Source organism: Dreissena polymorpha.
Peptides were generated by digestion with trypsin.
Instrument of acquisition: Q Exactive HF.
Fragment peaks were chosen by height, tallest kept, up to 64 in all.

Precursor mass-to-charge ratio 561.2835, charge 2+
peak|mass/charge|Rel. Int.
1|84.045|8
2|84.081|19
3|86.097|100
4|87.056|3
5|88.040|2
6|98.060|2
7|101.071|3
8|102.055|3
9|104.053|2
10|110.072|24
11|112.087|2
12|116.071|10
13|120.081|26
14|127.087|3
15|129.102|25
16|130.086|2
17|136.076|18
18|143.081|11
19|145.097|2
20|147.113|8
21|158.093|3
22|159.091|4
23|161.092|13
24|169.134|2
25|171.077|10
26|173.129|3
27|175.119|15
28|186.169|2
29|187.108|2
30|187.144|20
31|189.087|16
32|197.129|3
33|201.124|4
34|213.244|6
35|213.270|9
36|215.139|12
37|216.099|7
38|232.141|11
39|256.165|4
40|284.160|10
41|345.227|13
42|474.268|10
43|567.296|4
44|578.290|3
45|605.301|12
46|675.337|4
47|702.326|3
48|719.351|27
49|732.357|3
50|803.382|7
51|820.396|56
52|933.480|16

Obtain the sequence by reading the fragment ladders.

The 2+ precursor ion, m/z 561.2835, has neutral mass 1120.552 Da.

From a start of water plus a proton (19.018), the y ions read from the C-terminal end:
y1 175.119: +156.101 = R
y2 232.141: +57.022 = G
y3 345.227: +113.086 = L/I
y4 474.268: +129.041 = E
y5 605.301: +131.033 = M
y6 719.351: +114.050 = N
y7 820.396: +101.045 = T
y8 933.480: +113.084 = L/I
MH+ minus the last y ion: 188.08 = a gap that fits G + M, or S + T (order open)

These steps get as far as [gap 188.08]LTNMELGR, leaving the gaps open. Any L could be I.

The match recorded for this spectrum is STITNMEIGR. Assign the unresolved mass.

Gap 188.08 -> ST (188.080)
Its calculated mass is 1120.555 Da, and the precursor gives 1120.552.

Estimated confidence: very strong
Ion assignments: 84.045 = immonium E-H2O; 86.097 = immonium L/I; 87.056 = immonium N; 102.055 = immonium E; 104.053 = immonium M; 112.087 = immonium R-NH3; 158.093 = y1-NH3; 161.092 = a2; 171.077 = b2-H2O; 175.119 = y1; 187.144 = internal TI-CO; 189.087 = b2; 197.129 = internal TI-H2O; 215.139 = internal TI; 216.099 = internal TN; 232.141 = y2; 284.160 = b3-H2O; 345.227 = y3; 474.268 = y4; 605.301 = y5; 702.326 = y6-NH3; 719.351 = y6; 820.396 = y7; 933.480 = y8